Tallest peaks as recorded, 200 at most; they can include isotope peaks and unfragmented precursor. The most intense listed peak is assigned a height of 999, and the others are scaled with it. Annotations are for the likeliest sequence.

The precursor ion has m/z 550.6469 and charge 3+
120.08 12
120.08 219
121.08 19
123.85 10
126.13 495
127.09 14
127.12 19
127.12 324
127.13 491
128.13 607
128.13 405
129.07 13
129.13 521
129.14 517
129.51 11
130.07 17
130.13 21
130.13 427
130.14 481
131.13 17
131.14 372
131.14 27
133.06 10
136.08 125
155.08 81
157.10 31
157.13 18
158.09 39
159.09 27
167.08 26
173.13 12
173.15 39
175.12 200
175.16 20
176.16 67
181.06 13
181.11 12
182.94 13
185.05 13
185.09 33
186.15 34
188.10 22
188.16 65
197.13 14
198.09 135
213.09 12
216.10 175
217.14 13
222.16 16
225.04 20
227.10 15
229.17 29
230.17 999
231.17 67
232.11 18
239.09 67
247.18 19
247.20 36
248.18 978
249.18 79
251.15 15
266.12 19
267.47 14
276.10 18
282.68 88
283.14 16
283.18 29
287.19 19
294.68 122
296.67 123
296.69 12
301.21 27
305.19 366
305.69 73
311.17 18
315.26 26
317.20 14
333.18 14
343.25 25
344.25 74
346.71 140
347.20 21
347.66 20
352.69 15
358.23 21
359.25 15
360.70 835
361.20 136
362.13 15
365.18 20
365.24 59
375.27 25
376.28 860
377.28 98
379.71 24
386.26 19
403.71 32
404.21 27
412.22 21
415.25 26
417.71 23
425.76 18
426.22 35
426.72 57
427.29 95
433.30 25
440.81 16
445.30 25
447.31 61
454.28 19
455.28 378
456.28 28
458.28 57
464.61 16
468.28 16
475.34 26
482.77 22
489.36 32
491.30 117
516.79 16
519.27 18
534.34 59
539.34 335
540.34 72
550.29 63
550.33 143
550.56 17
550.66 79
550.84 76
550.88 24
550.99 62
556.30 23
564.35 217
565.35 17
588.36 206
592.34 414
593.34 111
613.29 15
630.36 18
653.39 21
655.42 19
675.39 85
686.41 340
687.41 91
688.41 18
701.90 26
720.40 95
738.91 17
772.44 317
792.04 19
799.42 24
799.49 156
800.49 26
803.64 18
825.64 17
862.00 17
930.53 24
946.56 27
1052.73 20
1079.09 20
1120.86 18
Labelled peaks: 120.08 (imm(F)), 121.08 (imm(F) isotope), 126.13 (reporter ion), 127.12 (reporter ion), 127.12 (reporter ion), 127.13 (reporter ion), 128.13 (reporter ion), 128.13 (reporter ion), 129.13 (reporter ion), 129.14 (reporter ion), 130.13 (reporter ion), 130.13 (reporter ion), 130.14 (reporter ion), 131.13 (reporter ion), 131.14 (reporter ion), 131.14 (reporter ion), 136.08 (imm(Y)), 230.17 (tag ion), 231.17 (tag ion isotope), 266.12 (internal QH), 296.67 (b3^2), 359.25 (y1-NH3), 360.70 (b4^2), 361.20 (b4^2 isotope), 376.28 (y1), 377.28 (y1 isotope), 417.71 (b5-NH3^2), 426.22 (b5^2), 427.29 (a2), 455.28 (b2), 456.28 (b2 isotope), 482.77 (b6^2), 539.34 (y2), 540.34 (y2 isotope), 556.30 (b7^2), 564.35 (a3), 565.35 (a3 isotope), 592.34 (b3), 593.34 (b3 isotope), 686.41 (y3), 687.41 (y3 isotope), 688.41 (y3 2nd isotope), 720.40 (b4), 799.49 (y4), 800.49 (y4 isotope), 930.53 (y5)
Likeliest peptide: (tmt)-PQHQMLFYK(tmt)
P(correct): 99%
Lower-ranked matches: none
Calculated monoisotopic mass: 1648.9165 Da; Matched intensity: 65%; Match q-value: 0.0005; Organism: Homo sapiens; Precursor neutral mass: 1648.919 Da; Order not shown by the fragments: P1-Q2

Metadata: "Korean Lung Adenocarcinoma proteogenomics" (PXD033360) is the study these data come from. Source species: Homo sapiens. Sample details: material: lung tissue; clinical group: never-smoker lung adenocarcinoma without EGFR or ALK alteration; extract: tryptic peptides, high-pH reversed-phase fraction, global proteome; fraction: 20. Proteolysis was carried out with trypsin. The measurements used Q Exactive as the mass spectrometer and HCD for fragmentation.